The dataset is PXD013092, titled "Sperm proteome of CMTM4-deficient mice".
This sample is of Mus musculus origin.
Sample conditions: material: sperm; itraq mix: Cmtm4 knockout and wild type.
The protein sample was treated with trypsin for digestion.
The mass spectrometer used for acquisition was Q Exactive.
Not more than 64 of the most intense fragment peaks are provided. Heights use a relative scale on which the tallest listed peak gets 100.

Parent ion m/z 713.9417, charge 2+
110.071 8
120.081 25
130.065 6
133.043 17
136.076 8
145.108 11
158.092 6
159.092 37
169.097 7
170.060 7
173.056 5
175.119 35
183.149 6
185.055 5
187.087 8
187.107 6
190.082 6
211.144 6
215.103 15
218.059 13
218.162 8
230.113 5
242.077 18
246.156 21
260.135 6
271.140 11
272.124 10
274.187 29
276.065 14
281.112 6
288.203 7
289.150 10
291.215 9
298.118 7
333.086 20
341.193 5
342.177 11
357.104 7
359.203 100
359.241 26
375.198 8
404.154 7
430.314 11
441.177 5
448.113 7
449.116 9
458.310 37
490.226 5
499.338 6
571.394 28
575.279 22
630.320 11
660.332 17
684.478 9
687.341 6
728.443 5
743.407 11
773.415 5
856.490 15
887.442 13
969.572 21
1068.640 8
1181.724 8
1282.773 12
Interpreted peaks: 175.119 -> y_1 | 359.203 -> y_3 | 630.320 -> y_6 | 743.407 -> y_7 | 856.490 -> y_8 | 969.572 -> y_9 | 1068.640 -> y_10 | 1181.724 -> y_11 | 246.156 -> b_1 | 359.241 -> b_2 | 458.310 -> b_3 | 571.394 -> b_4 | 684.478 -> b_5 | 158.092 -> y_1-NH3 | 341.193 -> y_3-H2O | 342.177 -> y_3-NH3 | 218.162 -> a_1 | 430.314 -> a_3 | 187.107 -> internal VD-CO | 215.103 -> internal VD | 272.124 -> internal GVD | 145.108 -> cleaved tag
Top hit: [iTRAQ4plex]-TLVLLLGVDPSR
Certainty: 99%
Modifications: an iTRAQ 4-plex tag on the N-terminus | Theoretical neutral mass: 1425.8677 Da | Precursor error: +0.8 ppm | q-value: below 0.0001 | Protein's organism: Mus musculus | Observed mass: 1425.869 Da | Order not fixed by the main ion series: G7-D9, P10-S11